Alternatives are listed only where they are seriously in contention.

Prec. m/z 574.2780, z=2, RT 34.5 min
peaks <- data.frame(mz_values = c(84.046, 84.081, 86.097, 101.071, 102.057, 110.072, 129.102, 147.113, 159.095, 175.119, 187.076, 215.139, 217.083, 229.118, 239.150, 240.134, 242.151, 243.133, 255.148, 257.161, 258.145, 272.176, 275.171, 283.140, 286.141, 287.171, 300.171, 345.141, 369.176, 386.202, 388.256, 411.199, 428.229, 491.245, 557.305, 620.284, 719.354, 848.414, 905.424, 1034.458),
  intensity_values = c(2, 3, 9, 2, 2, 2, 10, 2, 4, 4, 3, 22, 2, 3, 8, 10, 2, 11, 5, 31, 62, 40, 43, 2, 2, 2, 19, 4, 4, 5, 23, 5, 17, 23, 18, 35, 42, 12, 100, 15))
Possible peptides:
1) LEGEVESEQK (0.99)
Molecular formula: C47H78N12O21
Calculated mass: 1146.5404 Da
Precursor error: +0.9 ppm
Share of listed intensity explained: 72%
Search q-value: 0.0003
Cleavage: one end was not made by the enzyme
Order taken from the database: S7-E8
Matched peaks: y1 +K = 147.113 | y2 +Q = 275.171 | y4 +SE = 491.245 | y5 +E = 620.284 | y6 +V = 719.354 | y7 +E = 848.414 | y8 +G = 905.424 | y9 +E = 1034.458 | b2 +LE = 243.133 | y1-H2O = 129.102 | y2-H2O = 257.161 | y2-NH3 = 258.145 | y3-H2O = 386.202 | a2 = 215.139 | internal ES = 217.083 | internal EV = 229.118 | internal GEV = 286.141 | internal SEQ = 345.141 | immonium K-NH3 = 84.081 | immonium L/I = 86.097 | immonium Q = 101.071

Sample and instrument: In terms of species, the sample is from Mus musculus. Conditions of this sample: strain: CBB6F1; material: mandible (dentary); genotype: wild type; treatment: post-mortem at 21 °C; time: 24 h post-mortem. Protein digestion was performed with trypsin. Data acquired on Q Exactive.